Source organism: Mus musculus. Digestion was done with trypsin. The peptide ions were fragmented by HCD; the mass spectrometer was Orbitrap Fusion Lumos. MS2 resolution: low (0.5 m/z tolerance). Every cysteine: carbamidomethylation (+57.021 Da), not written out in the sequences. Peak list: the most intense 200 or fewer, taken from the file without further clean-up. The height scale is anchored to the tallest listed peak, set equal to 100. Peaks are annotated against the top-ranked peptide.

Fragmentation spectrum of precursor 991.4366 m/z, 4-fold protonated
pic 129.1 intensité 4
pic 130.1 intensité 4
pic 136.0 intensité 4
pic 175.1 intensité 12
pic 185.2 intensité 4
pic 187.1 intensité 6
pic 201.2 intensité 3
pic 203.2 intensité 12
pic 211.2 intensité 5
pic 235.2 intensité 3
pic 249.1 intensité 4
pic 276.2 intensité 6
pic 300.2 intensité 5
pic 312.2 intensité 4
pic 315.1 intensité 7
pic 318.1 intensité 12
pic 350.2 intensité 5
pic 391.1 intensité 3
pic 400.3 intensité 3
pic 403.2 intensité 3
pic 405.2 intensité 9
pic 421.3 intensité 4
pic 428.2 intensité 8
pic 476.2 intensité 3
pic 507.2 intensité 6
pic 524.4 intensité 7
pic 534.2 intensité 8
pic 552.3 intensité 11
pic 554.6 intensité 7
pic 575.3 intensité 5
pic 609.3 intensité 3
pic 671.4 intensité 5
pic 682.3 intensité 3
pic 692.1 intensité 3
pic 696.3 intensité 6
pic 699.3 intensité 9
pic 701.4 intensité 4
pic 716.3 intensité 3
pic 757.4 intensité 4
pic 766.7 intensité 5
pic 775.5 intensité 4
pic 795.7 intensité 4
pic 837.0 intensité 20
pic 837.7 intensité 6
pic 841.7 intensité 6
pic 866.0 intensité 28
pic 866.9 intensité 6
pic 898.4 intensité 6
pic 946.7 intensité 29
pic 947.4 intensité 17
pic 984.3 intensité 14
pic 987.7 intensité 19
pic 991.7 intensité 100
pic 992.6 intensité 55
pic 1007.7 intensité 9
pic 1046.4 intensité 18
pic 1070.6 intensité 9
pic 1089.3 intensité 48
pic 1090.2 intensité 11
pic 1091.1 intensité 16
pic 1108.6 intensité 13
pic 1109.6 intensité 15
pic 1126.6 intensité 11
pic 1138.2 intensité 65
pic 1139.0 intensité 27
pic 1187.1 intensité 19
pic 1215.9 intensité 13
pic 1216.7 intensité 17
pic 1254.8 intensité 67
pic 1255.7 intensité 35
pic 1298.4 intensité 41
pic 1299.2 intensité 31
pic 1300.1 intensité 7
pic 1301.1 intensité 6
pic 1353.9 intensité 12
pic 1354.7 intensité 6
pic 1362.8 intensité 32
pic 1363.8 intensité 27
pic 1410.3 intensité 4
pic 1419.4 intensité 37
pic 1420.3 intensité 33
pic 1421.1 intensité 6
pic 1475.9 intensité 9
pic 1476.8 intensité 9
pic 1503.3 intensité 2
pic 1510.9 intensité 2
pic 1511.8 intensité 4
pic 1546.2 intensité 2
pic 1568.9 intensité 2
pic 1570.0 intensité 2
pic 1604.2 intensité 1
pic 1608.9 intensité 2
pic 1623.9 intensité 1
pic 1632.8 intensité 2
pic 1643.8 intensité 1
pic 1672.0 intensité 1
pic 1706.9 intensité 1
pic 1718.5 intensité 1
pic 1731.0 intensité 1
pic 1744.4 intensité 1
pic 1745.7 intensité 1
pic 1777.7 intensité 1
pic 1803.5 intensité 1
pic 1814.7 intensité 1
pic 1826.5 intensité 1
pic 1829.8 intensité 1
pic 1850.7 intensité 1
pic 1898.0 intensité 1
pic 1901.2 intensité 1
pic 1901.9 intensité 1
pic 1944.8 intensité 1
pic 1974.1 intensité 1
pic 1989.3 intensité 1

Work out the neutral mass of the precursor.
It is 3961.717 Da, since (m/z − 1.00728) × 4 gives that value.

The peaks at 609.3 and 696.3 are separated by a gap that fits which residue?
The interval measures 87.0 and matches serine (S), residue mass 87.0.

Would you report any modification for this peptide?
No modification to report.

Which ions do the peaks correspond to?
1254.8 is y22++, 1138.2 is y31+++ or b32+++, 1089.3 is y30+++, 1298.4 is y23++, 1419.4 is y25++, 1362.8 is y24++, 946.7 is y25+++, 866.0 is y23+++, 837.0 is y22+++, 1187.1 is y32+++ or b33+++, 1046.4 is y28+++, 1091.1 is y19++, 984.3 is y26+++, 1215.9 is y33+++, 1108.6 is y10, 1353.9 is y24-H2O++ or y24-NH3++, 175.1 is y1, 318.1 is b3, 1126.6 is b11, 552.3 is y4 or b5, 699.3 is b6, 1475.9 is y26++, 405.2 is y3 or b4, 898.4 is y8, 696.3 is y6, 841.7 is y15++, 276.2 is y2, 507.2 is b10++, 350.2 is b6++, 671.4 is a6, 300.2 is b3-H2O, 1410.3 is y25-H2O++, 185.2 is b2-H2O, 609.3 is y5, 1568.9 is y28++, 1632.8 is y30++

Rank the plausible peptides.
1. MADSFFGADAILESPDDFSQHDQDKSPLSDSGFETR (prob. 99%)

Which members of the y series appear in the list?
y1, y2, y5, y6, y8, y10, y15, y19, y22, y23, y24, y25, y26, y28, y30 and y33.

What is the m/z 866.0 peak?
It is y23+++ at m/z 866.0: the last 23 residues (SPDDFSQHDQDKSPLSDSGFETR), charge 3+.

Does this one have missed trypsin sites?
1, C-terminal to K25.